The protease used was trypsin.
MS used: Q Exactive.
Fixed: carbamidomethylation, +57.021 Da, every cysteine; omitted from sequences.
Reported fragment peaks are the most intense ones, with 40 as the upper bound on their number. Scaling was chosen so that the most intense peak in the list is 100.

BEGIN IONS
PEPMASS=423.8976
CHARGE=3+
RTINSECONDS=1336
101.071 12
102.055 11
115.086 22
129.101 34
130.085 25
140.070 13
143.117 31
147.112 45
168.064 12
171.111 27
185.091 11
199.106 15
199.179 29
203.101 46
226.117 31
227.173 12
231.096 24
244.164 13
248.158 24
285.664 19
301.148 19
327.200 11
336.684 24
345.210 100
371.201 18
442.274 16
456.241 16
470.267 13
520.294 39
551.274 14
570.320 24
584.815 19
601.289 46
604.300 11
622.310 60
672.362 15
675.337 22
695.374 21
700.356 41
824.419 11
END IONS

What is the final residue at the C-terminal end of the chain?
Lysine (K)

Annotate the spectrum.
[(147.112, "y1"), (248.158, "y2"), (345.210, "y3"), (570.320, "y5"), (285.664, "y5^2+"), (520.294, "y9^2+"), (584.815, "y10^2+"), (231.096, "b2"), (601.289, "b5"), (301.148, "b5^2+"), (700.356, "b6"), (129.101, "y1-H2O"), (130.085, "y1-NH3"), (327.200, "y3-H2O"), (456.241, "y4-NH3"), (203.101, "a2"), (672.362, "a6"), (171.111, "internal PT-CO"), (199.106, "internal PT"), (226.117, "internal PQ"), (371.201, "internal VRD"), (470.267, "internal VRDV"), (101.071, "immonium Q"), (102.055, "immonium E")]

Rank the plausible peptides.
TEVRDVPQPTK (high)

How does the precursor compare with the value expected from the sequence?
The m/z calculates to 423.8981, so the error is -1.2 ppm.

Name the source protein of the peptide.
POF1B helix-loop-helix domain-containing protein (pof1b, A0A671VMM5), residues 39 to 49.

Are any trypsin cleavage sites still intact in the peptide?
1 missed, following R4.

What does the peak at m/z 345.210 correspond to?
Peak at m/z 345.210, assigned y3: the last 3 residues (PTK), charge 1+.